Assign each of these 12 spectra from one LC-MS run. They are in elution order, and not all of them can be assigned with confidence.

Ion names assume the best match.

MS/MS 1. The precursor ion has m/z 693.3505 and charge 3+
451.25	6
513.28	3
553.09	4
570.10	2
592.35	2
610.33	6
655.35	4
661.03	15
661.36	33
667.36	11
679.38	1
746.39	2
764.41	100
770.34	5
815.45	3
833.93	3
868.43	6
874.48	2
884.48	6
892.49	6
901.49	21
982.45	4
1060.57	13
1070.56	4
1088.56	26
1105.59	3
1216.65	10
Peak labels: 513.28 y5; 610.33 y6; 667.36 y7; 764.41 y8; 892.49 y9; 592.35 b6; 746.39 y8-H2O; 874.48 y9-H2O; 1060.57 y10-H2O; 868.43 y17-H2O²⁺; 815.45 b9-H3PO4; 982.45 b10-H2O; 1088.56 b11-H3PO4; 1216.65 b12-H3PO4
Rank 1: RPAPAVS[Phospho]PGSWKPGPPGSPR (moderate); else RPAPAVSPGS[Phospho]WKPGPPGSPR (very weak)
Precursor neutral mass: 2077.030 Da

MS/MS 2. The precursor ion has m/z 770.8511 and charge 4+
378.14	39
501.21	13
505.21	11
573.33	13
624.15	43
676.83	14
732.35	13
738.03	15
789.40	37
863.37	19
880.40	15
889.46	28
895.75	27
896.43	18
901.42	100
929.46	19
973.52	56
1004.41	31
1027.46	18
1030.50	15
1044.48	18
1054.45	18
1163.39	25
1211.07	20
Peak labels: 573.33 y5; 789.40 y7; 973.52 y9; 1004.41 b17²⁺; 929.46 y17-H2O²⁺
Rank 1: C[Carbamidomethyl]QPKPS[Phospho]EEAPKC[Carbamidomethyl]SQDQGVLASELAQNK at M+1 (weak); else C[Carbamidomethyl]QPKPSEEAPKC[Carbamidomethyl]S[Phospho]QDQGVLASELAQNK at M+1 (very weak)
Precursor neutral mass: 3079.375 Da (M+1 peak)

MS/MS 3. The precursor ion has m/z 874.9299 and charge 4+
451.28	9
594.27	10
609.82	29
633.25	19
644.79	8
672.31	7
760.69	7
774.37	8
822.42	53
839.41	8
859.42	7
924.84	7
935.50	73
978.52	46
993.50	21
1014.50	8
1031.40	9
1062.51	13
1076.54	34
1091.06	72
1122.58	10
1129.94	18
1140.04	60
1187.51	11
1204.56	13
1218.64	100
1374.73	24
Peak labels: 822.42 y8; 935.50 y9; 1218.64 y11; 609.82 y11²⁺; 1187.51 b10; 672.31 b12²⁺; 1140.04 b21²⁺; 451.28 b4-H3PO4; 1091.06 b21-H3PO4²⁺
Rank 1: RKPS[Phospho]PEPEGEVGPPKIN[Deamidated]GEAQPWLSTSTEGLK (weak)
Precursor neutral mass: 3495.690 Da

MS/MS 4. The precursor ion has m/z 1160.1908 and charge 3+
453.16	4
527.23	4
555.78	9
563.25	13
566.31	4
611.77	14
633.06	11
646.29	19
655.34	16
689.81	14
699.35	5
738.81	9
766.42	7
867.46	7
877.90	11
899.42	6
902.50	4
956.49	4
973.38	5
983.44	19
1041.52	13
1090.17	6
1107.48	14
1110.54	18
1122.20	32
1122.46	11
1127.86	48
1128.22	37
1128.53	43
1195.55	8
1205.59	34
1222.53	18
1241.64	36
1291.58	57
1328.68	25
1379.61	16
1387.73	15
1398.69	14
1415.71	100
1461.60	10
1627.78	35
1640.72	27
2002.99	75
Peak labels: 655.34 y5; 899.42 y7; 563.25 y9²⁺; 738.81 y12²⁺; 566.31 b5; 766.42 b7; 867.46 b8; 1041.52 b10; 1241.64 b12; 1328.68 b13; 1415.71 b14; 1627.78 b16; 2002.99 b19; 1107.48 y9-H2O; 1291.58 y11-H3PO4; 646.29 y11-H3PO4²⁺; 689.81 y12-H3PO4²⁺; 1640.72 y14-H3PO4; 983.44 y17-H3PO4²⁺; 1110.54 b11-H2O; 555.78 b11-H2O²⁺; 1398.69 b14-NH3; 699.35 b14-H2O²⁺; 1128.53 b22-H3PO4²⁺
Rank 1: RPPSQSLTSSSLSSPDIFDSPS[Phospho]PEEDKEEHI (strong)
Share of listed intensity explained: 67%
Precursor neutral mass: 3477.551 Da
Specificity: one end was not made by the enzyme
Order not fixed by the main ion series: R1-Q5, S6-L7, S11-L12, P15-D16, I17-D19, S20-S22, P23-E24, E25-D26, K27-I31

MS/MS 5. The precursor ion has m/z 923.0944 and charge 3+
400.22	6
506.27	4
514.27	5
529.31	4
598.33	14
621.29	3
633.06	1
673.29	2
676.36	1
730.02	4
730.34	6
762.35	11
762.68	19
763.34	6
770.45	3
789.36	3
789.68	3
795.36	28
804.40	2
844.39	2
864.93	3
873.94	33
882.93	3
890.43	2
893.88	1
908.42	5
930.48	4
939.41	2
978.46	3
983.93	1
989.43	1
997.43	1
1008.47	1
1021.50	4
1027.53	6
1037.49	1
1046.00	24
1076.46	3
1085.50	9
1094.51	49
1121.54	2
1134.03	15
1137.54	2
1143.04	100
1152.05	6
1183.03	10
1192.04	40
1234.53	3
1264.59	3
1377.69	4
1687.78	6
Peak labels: 400.22 y3; 598.33 y5; 989.43 y8; 1076.46 y9; 1234.53 y11; 939.41 y16²⁺; 1192.04 y21²⁺; 676.36 b7; 1085.50 b20²⁺; 804.40 y7-H3PO4; 978.46 y9-H3PO4; 1264.59 y12-H3PO4; 673.29 y12-NH3²⁺; 1377.69 y13-H3PO4; 1046.00 y19-H3PO4²⁺; 1094.51 y20-H3PO4²⁺; 1143.04 y21-H3PO4²⁺; 1183.03 y21-H2O²⁺; 890.43 precursor-H3PO4³⁺; 621.29 internal-PPPVDD
Rank 1: STPVPPPVDDTWLQSASSHS[Phospho]PTPQR (moderate); else STPVPPPVDDTWLQSASS[Phospho]HSPTPQR (very weak)
Precursor neutral mass: 2766.261 Da

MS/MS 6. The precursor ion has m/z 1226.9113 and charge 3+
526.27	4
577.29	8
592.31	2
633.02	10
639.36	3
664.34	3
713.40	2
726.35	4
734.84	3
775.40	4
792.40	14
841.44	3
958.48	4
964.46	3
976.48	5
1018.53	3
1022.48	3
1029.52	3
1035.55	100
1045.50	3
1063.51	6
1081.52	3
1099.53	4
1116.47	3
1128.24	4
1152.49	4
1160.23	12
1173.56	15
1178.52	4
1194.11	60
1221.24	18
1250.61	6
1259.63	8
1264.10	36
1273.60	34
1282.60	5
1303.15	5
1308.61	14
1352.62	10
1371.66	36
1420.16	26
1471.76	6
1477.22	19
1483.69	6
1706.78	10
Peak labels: 713.40 y6; 841.44 y7; 1035.55 y9; 1022.48 y17²⁺; 1420.16 y24²⁺; 726.35 b7; 976.48 b9; 1063.51 b10; 1018.53 y9-NH3; 577.29 b6-H2O; 958.48 b9-H2O; 1045.50 b10-H2O; 664.34 internal-PPQQNV
Rank 1: EAPSPLMIHSPQMSQFQSLTHQS[Phospho]PPQQNVQPK at M+1 (weak); else EAPSPLMIHSPQMSQ[Deamidated]FQS[Phospho]LTHQSPPQQNVQPK (very weak); else EAPSPLMIHSPQ[Deamidated]MSQFQS[Phospho]LTHQSPPQQNVQPK (very weak); else EAPSPLMIHSPQMSQFQSLT[Phospho]HQSPPQQNVQPK at M+1 (very weak)
Precursor neutral mass: 3677.712 Da (M+1 peak)

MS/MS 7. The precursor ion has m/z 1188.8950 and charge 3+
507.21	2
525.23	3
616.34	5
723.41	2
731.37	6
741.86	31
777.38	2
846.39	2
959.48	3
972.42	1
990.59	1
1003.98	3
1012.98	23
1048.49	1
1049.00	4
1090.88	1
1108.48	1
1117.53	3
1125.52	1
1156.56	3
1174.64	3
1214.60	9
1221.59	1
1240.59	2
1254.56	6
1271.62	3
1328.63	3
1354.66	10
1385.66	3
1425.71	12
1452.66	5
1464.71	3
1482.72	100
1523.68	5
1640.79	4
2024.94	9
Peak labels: no ion series assigned
Rank 1: no confident match
Precursor neutral mass: 3563.663 Da

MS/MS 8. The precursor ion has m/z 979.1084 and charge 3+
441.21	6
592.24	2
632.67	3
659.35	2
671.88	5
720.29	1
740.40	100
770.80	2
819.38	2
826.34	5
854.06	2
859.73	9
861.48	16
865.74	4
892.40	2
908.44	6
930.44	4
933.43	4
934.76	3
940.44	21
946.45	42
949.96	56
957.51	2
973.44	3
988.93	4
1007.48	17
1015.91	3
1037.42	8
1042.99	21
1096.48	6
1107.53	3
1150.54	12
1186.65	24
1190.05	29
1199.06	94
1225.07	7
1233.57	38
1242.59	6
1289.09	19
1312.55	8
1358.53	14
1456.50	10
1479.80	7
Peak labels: 861.48 y7; 1186.65 y10; 671.88 y11²⁺; 1479.80 y12; 740.40 y12²⁺; 949.96 y16²⁺; 1007.48 y17²⁺; 1042.99 y18²⁺; 1456.50 b13; 1190.05 y21-H3PO4²⁺; 1233.57 y22-H3PO4²⁺; 441.21 b4-H2O; 1358.53 b13-H3PO4; 826.34 b15-H3PO4²⁺; 988.93 b18-H3PO4²⁺; 946.45 precursor-H3PO4³⁺
Rank 1: DKQSPS[Phospho]QAN[Deamidated]GC[Carbamidomethyl]SDHRPIDILEMLSR (strong)
Share of listed intensity explained: 62%
Precursor neutral mass: 2934.303 Da
Order not fixed by the main ion series: D1-Q7, G10-D13, P16-D18, I19-R25

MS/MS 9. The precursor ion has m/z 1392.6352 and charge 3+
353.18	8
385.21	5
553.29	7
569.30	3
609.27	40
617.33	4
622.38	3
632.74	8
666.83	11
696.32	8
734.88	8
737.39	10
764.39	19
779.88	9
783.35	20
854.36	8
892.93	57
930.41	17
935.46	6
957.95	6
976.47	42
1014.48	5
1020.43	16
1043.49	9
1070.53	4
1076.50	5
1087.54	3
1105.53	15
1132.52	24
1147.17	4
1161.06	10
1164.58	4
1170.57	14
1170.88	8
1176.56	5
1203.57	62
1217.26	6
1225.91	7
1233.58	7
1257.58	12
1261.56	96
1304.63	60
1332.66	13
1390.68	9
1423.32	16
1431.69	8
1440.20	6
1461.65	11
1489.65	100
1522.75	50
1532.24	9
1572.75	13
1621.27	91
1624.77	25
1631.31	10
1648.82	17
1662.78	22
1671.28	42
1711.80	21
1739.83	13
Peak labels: 617.33 y5; 764.39 y6; 976.47 y8; 1440.20 y26²⁺; 1532.24 y28²⁺; 1671.28 y30²⁺; 385.21 b4; 569.30 b6; 737.39 b8; 734.88 y13-H3PO4²⁺; 1161.06 y21-NH3²⁺; 1431.69 y26-NH3²⁺; 1662.78 y30-NH3²⁺; 1739.83 b18-H3PO4
Rank 1: LAEAPSPAPT[Phospho]PSPTPVEDLGPQTSTSPGRLS[Phospho]PDFAEELR at M+1 (very weak); else LAEAPSPAPTPS[Phospho]PTPVEDLGPQTSTSPGRLS[Phospho]PDFAEELR at M+1 (very weak); else LAEAPSPAPTPSPT[Phospho]PVEDLGPQTSTSPGRLS[Phospho]PDFAEELR at M+1 (very weak)
Precursor neutral mass: 4174.884 Da (M+1 peak)

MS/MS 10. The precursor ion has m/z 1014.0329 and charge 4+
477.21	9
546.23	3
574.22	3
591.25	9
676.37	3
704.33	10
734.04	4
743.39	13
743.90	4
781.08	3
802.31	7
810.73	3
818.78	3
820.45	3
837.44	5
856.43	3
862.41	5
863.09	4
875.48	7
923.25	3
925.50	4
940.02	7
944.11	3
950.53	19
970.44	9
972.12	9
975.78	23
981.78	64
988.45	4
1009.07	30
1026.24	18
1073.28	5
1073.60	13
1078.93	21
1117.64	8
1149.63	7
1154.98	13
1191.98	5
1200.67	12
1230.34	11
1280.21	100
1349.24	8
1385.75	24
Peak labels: 837.44 y7; 950.53 y8; 1200.67 y10; 1385.75 y12; 802.31 b7-NH3
Rank 1: QAS[Phospho]PQNLGTPGLLHPQTSPLLHSLVGQHILSVQQFTK at M+1 (weak); else QASPQNLGTPGLLHPQTS[Phospho]PLLHSLVGQHILSVQQFTK at M+1 (very weak); else QASPQNLGT[Phospho]PGLLHPQTSPLLHSLVGQHILSVQQFTK at M+1 (very weak)
Precursor neutral mass: 4052.102 Da (M+1 peak)

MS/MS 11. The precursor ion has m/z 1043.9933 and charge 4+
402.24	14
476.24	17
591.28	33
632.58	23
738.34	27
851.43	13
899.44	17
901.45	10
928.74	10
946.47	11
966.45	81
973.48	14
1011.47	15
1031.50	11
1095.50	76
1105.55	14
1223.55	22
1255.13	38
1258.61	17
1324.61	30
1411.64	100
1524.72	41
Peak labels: 476.24 y4; 591.28 y5; 738.34 y6; 851.43 y7; 966.45 y8; 1095.50 y9; 1223.55 y10; 1324.61 y11; 1411.64 y12; 1524.72 y13; 1011.47 y35⁴⁺; 899.44 b8
Rank 1: EQLSAQELM[Oxidation]ESGLQIQKS[Phospho]PEPEVLSTQEDLFDQSNK at M+1 (moderate); else EQLSAQELM[Oxidation]ES[Phospho]GLQIQKSPEPEVLSTQEDLFDQSNK at M+1 (very weak)
Precursor neutral mass: 4171.944 Da (M+1 peak)

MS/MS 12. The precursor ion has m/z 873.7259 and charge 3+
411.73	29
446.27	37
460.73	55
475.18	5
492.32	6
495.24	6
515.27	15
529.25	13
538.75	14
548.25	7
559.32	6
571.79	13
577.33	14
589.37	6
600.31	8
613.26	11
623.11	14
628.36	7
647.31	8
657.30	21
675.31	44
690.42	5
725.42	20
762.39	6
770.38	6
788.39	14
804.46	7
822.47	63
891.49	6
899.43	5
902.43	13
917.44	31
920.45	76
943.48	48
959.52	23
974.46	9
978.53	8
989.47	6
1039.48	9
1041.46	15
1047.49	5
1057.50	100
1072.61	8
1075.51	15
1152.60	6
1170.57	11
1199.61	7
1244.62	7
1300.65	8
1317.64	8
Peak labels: 446.27 y4; 613.26 y5; 920.45 y8; 460.73 y8²⁺; 675.31 b6; 788.39 b7; 917.44 b8; 974.46 b9; 1075.51 b10; 1317.64 b12; 515.27 y5-H3PO4; 628.36 y6-H3PO4; 725.42 y7-H3PO4; 822.47 y8-H3PO4; 902.43 y8-H2O; 989.47 y9-H3PO4; 495.24 y9-H3PO4²⁺; 538.75 y10-H3PO4²⁺; 577.33 b6-H3PO4; 657.30 b6-H2O; 690.42 b7-H3PO4; 770.38 b7-H2O; 899.43 b8-H2O; 1057.50 b10-H2O; 1170.57 b11-H2O
Rank 1: TPS[Phospho]PLVLEGTIEQSS[Phospho]PPLS[Phospho]PTTK (moderate); else T[Phospho]PSPLVLEGTIEQSS[Phospho]PPLS[Phospho]PTTK (very weak); else TPS[Phospho]PLVLEGTIEQS[Phospho]SPPLS[Phospho]PTTK (very weak)
Precursor neutral mass: 2618.156 Da

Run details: Sample from Homo sapiens. This study builds and validates an enrichment method, Response Marker Enrichment Analysis, for inferring the effects of drugs on cancer cells from proteomics data. In this phosphoproteomics set, three acute myeloid leukaemia cell lines (P31/FUJ, MV4-11, HL-60) were treated with cytarabine for 2, 6 or 24 hours or left as controls, in triplicate, to build compound activity marker signatures. Conditions of this sample: strain: HL-60; material: acute myeloid leukaemia cell line cells; health: acute myeloid leukaemia; treatment: cytarabine; dose: 2 µM; time: 2 h; extract: phosphopeptide enrichment (TiO2). The peptides result from digestion with trypsin. Run on Q Exactive.